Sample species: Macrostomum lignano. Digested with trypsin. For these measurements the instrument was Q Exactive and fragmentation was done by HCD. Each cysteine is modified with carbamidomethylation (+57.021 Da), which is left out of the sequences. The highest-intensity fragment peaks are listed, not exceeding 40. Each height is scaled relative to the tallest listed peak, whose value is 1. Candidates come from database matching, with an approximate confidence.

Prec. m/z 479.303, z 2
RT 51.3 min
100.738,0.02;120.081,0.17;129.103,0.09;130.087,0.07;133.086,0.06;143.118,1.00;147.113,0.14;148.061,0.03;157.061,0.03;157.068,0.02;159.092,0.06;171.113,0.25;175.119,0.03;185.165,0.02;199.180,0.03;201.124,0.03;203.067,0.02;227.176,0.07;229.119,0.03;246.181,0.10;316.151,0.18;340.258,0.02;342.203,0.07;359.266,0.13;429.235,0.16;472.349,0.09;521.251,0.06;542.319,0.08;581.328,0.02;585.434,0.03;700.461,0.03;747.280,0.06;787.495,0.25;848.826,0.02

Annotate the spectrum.
a2 = 143.118, b2 = 171.113, y7 = 787.495, int. LSD = 316.151, int. LSDL = 429.235, y1 = 147.113, y3 = 359.266, y2 = 246.181, y4 = 472.349, y1-18 = 129.103, int. LL = 227.176, int. DLL = 342.203, y1-17 = 130.087, y5 = 585.434, int. LL-28 = 199.180, y6 = 700.461, int. DL = 229.119, int. LS = 201.124, int. LLL = 340.258, b6-18 = 581.328, int. SD = 203.067

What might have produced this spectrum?
GLSDLLLVK
Confidence: 99%